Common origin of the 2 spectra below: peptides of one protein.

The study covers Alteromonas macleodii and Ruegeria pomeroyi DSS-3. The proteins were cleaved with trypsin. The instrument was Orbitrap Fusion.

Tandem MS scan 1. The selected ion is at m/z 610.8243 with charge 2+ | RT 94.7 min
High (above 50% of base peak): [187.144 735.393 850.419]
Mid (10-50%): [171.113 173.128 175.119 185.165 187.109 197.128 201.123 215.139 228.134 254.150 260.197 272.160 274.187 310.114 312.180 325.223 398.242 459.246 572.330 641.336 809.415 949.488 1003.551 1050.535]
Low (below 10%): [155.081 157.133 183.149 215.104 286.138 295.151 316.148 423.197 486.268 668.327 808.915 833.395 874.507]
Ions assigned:
  171.113 b2
  173.128 TV-CO internal
  175.119 y1
  187.109 VD-CO internal
  187.144 LT-CO internal
  197.128 LT-H2O internal
  201.123 TV internal
  215.104 VD internal
  215.139 LT internal
  254.150 b3-H2O
  272.160 b3
  295.151 y2-NH3
  312.180 y2
  316.148 TVD internal
  459.246 y3
  572.330 y4
  735.393 y5
  833.395 y6-NH3
  850.419 y6
  949.488 y7
  1050.535 y8
Sequences that fit:
1) GLTVDYLFHR (confidence 0.99)

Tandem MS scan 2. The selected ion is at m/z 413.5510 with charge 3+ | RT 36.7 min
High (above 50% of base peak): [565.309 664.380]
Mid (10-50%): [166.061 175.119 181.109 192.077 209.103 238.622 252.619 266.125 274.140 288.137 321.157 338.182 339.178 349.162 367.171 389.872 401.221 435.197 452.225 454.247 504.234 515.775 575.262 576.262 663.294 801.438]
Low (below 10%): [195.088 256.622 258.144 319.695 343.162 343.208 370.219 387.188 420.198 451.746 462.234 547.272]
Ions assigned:
  175.119 y1
  181.109 a2
  195.088 HG internal
  209.103 b2
  266.125 b3
  288.137 b6++
  321.157 y2-NH3
  338.182 y2
  367.171 HGAT internal
  389.872 y10+++
  401.221 y6++
  420.198 b5-H2O
  435.197 y3-NH3
  451.746 y7++
  452.225 y3
  515.775 y9++
  565.309 y4
  664.380 y5
  801.438 y6
Sequences that fit:
1) AHGATHVINYR (confidence 0.99)

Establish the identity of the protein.
Quinone oxidoreductase, putative (SPO0232, Q5LX26, Ruegeria pomeroyi).

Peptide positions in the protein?
GLTVDYLFHR (127-136), AHGATHVINYR (185-195).

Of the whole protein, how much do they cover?
The protein has 327 residues and they cover 21 of them (6%).